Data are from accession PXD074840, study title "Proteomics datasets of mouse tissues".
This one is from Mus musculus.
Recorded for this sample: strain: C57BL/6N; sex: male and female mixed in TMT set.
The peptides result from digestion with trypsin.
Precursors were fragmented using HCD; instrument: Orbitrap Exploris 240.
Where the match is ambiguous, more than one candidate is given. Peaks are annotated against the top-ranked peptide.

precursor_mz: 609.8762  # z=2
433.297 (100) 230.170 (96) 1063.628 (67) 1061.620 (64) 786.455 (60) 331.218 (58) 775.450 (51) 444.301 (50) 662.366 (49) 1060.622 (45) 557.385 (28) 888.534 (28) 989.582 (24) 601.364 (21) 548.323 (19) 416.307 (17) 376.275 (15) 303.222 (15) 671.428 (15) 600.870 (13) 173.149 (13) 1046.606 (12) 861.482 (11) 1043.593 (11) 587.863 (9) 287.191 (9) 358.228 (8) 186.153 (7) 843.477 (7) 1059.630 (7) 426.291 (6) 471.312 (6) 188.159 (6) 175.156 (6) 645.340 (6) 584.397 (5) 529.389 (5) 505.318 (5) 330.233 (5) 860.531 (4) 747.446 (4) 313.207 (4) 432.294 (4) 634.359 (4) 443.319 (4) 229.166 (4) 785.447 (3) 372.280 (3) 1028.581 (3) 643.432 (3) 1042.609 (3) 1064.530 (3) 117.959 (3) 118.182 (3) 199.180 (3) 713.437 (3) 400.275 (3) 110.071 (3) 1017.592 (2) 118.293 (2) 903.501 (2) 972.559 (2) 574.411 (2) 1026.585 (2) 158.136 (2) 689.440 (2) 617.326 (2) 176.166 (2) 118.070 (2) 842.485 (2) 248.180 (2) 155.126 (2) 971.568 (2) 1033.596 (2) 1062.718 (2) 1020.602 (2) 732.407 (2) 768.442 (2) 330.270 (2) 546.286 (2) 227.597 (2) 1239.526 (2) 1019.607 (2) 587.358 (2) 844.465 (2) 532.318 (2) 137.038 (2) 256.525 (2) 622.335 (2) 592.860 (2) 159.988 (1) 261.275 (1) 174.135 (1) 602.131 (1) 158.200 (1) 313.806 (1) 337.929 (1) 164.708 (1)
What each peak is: 376.275 = y1 +K(tmt), 433.297 = y2 +G, 548.323 = y3 +D, 287.191 = b1 +(tmt)-G, 400.275 = b2 +L, 671.428 = b5 +SLA, 786.455 = b6 +D, 843.477 = b7 +G, 768.442 = b6-H2O, 372.280 = a2, 643.432 = a5, 600.870 = p-H2O++, 601.364 = p-NH3++, 230.170 = tag ion
Likeliest peptide: (tmt)-GLSLADGK(tmt)
Confidence: tentative
Measured neutral mass: 1217.738 Da